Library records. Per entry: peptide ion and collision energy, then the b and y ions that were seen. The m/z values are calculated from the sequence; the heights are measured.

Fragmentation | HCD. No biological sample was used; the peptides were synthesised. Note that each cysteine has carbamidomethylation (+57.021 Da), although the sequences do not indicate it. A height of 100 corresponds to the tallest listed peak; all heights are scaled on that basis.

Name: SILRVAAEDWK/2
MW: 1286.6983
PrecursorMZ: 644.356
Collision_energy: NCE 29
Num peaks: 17
147.113 14 y1
201.123 2 b2
314.207 1 b3
333.192 52 y2
448.219 5 y3
470.309 2 b4
544.298 1 y9 2+
577.262 2 y4
640.414 3 b6
648.299 2 y5
711.451 3 b7
719.336 2 y6
818.404 2 y7
840.494 10 b8
955.521 100 b9
1087.589 1 y9
1141.600 17 b10

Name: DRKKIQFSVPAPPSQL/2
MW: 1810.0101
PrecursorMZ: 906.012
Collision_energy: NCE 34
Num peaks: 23
132.102 1 y1
260.160 3 y2
272.135 1 b2
347.193 2 y3
400.230 1 b3
444.245 13 y4
528.325 2 b4
541.298 100 y5
551.822 6 b9 2+
600.348 3 b10 2+
612.335 2 y6
635.867 3 b11 2+
641.409 2 b5
684.393 3 b12 2+
709.388 5 y7
769.468 2 b6
840.465 1 b15 2+
848.499 1 y15 2+
916.536 2 b7
1003.568 4 b8
1102.637 11 b9
1199.690 2 b10
1270.727 16 b11

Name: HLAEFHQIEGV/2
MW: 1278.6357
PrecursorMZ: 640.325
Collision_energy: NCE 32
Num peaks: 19
118.086 6 y1
175.108 6 y2
251.150 49 b2
322.187 4 b3
368.182 26 b6 2+
432.212 100 b7 2+
451.230 10 b4
488.754 20 b8 2+
545.293 3 y5
553.275 24 b9 2+
581.786 5 b10 2+
598.298 21 b5
682.352 5 y6
735.357 31 b6
829.420 6 y7
863.416 13 b7
976.500 4 b8
1029.500 14 y9
1142.584 4 y10

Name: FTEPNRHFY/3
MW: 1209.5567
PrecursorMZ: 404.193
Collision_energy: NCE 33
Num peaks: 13
182.081 29 y1
249.123 5 b2
329.150 21 y2
368.680 7 y5 2+
417.206 72 y6 2+
441.714 3 b7 2+
466.208 7 y3
481.728 3 y7 2+
532.251 6 y8 2+
622.310 7 y4
736.353 25 y5
833.405 100 y6
962.448 1 y7

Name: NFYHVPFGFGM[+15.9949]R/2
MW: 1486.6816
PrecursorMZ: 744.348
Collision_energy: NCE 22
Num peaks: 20
175.119 1 y1
262.119 8 b2
379.176 1 y3
425.182 10 b3
526.244 1 y4
532.261 15 y9 2+
562.241 29 b4
583.266 2 y5
613.792 20 y10 2+
661.309 78 b5
687.327 4 y11 2+
730.334 2 y6
758.362 1 b6
827.387 100 y7
905.430 2 b7
926.455 17 y8
1063.514 11 y9
1109.520 1 b9
1226.578 3 y10
1313.577 1 b11

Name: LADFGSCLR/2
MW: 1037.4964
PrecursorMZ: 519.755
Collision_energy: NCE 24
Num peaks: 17
175.119 3 y1
185.128 47 b2
288.203 2 y2
300.155 36 b3
370.181 3 y6 2+
427.695 6 y7 2+
447.224 4 b4
448.234 5 y3
463.213 4 y8 2+
504.245 2 b5
535.266 12 y4
591.277 1 b6
592.287 64 y5
739.356 36 y6
854.383 100 y7
864.392 1 b8
925.420 30 y8

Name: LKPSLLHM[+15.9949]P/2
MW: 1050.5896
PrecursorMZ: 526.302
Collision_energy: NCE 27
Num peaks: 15
116.071 2 y1
242.186 33 b2
263.106 2 y2
357.186 1 y6 2+
395.253 1 b7 2+
400.165 6 y3
405.713 32 y7 2+
468.770 5 b8 2+
469.760 5 y8 2+
513.249 2 y4
626.333 2 y5
713.365 6 y6
789.498 2 b7
810.418 100 y7
936.534 1 b8

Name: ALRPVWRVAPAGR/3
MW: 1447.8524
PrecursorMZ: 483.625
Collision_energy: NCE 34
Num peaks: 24
175.119 18 y1
185.128 9 b2
200.619 9 y4 2+
232.140 1 y2
236.137 3 y5 2+
303.178 4 y3
341.230 15 b3
362.219 2 b6 2+
363.722 2 y7 2+
400.230 35 y4
440.269 23 b7 2+
456.762 6 y8 2+
471.267 24 y5
489.803 3 b8 2+
506.296 4 y9 2+
525.322 14 b9 2+
537.351 14 b5
554.822 100 y10 2+
570.336 23 y6
573.848 1 b10 2+
609.367 12 b11 2+
632.873 1 y11 2+
637.878 19 b12 2+
723.430 5 b6

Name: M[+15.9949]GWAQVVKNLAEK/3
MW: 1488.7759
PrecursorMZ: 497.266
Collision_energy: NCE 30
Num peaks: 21
147.113 33 y1
205.064 9 b2
276.155 13 y2
347.193 13 y3
351.711 11 y6 2+
391.143 15 b3
401.245 11 y7 2+
450.779 12 y8 2+
460.277 5 y4
514.809 16 y9 2+
550.327 100 y10 2+
574.320 31 y5
590.239 6 b5
643.367 28 y11 2+
671.878 47 y12 2+
689.308 3 b6
702.414 40 y6
801.483 37 y7
900.551 20 y8
1028.610 3 y9
1099.647 3 y10

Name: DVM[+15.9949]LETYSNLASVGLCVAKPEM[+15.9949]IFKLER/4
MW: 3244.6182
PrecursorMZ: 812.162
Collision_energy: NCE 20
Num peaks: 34
175.119 5 y1
215.103 17 b2
362.138 100 b3
475.222 34 b4
476.768 3 y7 2+
589.816 3 y9 2+
604.265 40 b5
653.863 5 y10 2+
665.025 9 y17 3+
688.704 7 y18 3+
689.382 9 y11 2+
705.312 22 b6
726.399 8 y19 3+
738.916 6 y12 2+
764.413 16 y20 3+
793.424 61 y21 3+
818.931 12 y13 2+
847.778 54 y22 3+
875.473 15 y14 2+
881.461 100 y23 3+
903.984 41 y15 2+
924.475 72 y24 3+
952.528 7 y7
953.518 14 y16 2+
962.170 48 y25 3+
997.034 35 y17 2+
1011.182 14 y26 3+
1024.509 4 b27 3+
1032.553 36 y18 2+
1089.095 8 y19 2+
1146.116 7 y20 2+
1189.632 8 y21 2+
1271.164 5 y22 2+
1321.688 3 y23 2+

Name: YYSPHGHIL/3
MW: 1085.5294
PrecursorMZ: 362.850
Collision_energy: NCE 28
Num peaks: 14
132.102 33 y1
245.186 21 y2
288.666 46 y5 2+
327.134 8 b2
337.193 100 y6 2+
380.709 31 y7 2+
382.245 10 y3
421.683 7 b7 2+
439.266 24 y4
462.240 21 y8 2+
576.325 31 y5
673.378 50 y6
760.410 9 y7
842.358 7 b7

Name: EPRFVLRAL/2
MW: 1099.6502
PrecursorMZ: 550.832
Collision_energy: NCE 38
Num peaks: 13
132.102 8 y1
203.139 3 y2
359.240 5 y3
383.204 1 b3
437.785 3 y7 2+
449.767 6 b7 2+
472.324 9 y4
485.285 11 b8 2+
486.311 100 y8 2+
571.393 9 y5
629.341 3 b5
718.461 19 y6
742.425 3 b6

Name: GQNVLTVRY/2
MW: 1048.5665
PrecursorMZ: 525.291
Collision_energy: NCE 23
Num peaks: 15
182.081 20 y1
186.087 37 b2
300.130 23 b3
338.182 12 y2
399.199 36 b4
432.751 5 y7 2+
434.754 8 b8 2+
437.251 10 y3
512.283 9 b5
538.298 35 y4
613.330 4 b6
651.382 100 y5
750.451 22 y6
864.494 61 y7
868.500 4 b8